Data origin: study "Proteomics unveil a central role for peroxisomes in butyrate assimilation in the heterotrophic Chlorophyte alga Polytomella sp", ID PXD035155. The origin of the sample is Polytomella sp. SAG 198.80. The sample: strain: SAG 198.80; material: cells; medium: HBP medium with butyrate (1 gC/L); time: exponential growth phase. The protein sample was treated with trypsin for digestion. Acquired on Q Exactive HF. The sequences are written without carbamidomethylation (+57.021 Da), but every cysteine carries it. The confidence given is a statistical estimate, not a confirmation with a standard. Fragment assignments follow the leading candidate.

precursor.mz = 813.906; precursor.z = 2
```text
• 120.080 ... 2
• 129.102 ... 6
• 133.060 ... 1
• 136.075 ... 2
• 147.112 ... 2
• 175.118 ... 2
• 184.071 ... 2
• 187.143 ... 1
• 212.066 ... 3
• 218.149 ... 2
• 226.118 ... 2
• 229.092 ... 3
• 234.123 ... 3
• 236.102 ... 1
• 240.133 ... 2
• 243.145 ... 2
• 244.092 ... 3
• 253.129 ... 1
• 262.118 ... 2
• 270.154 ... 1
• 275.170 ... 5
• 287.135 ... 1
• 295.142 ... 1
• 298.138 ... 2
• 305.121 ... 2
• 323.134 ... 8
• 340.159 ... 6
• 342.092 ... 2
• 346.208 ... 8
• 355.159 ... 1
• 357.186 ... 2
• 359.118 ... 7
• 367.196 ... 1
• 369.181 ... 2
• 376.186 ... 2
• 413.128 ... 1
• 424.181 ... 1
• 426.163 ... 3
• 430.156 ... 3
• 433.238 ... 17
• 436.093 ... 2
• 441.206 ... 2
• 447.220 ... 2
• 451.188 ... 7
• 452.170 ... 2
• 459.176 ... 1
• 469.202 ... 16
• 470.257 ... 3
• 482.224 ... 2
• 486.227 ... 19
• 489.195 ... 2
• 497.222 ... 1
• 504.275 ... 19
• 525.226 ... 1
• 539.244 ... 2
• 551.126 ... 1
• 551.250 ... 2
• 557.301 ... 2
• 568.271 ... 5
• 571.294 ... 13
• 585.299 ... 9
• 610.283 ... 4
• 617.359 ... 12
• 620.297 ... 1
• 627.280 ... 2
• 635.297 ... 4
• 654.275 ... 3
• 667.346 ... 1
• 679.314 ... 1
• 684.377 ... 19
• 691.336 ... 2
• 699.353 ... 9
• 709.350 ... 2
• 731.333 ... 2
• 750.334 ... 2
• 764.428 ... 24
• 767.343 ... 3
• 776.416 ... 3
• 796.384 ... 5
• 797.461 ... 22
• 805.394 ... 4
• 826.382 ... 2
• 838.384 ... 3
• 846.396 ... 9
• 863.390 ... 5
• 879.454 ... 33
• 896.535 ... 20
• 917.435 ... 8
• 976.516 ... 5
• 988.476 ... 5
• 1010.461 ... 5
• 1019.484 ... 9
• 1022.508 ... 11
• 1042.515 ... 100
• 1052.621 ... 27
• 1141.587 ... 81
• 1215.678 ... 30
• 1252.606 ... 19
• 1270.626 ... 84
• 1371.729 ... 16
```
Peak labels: 1042.515 (y10), 1270.626 (y12), 1141.587 (y11), 879.454 (y9), 764.428 (y8), 486.227 (b4), 1252.606 (y12-18), 504.275 (y6), 433.238 (y5), 469.202 (b4-17), 571.294 (y11^2), 617.359 (y7), 585.299 (b5), 346.208 (y4), 129.102 (y1-18), 340.159 (b3-17), 275.170 (y3), 568.271 (b5-17), 1010.461 (b8), 863.390 (b7), 805.394 (p-17^2), 229.092 (b2), 426.163 (int. YDF), 212.066 (b2-17), 731.333 (b6-17), 376.186 (int. DFL), 357.186 (b3), 147.112 (y1), 120.080 (Imm-F), 243.145 (int. NK), 136.075 (Imm-Y), 557.301 (a5), 218.149 (y2), 539.244 (int. YDFL), 447.220 (int. DFLA), 287.135 (int. ASAG), 497.222 (b8-17^2)
Peptide: NNKEVYDFLASAGAK 99%
Modifications: none | Chemical formula: C72H111N19O24 | Share of listed intensity explained: 63% | Bonds covered: 13 of 14 | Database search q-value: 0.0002 | Observed mass: 1625.797 Da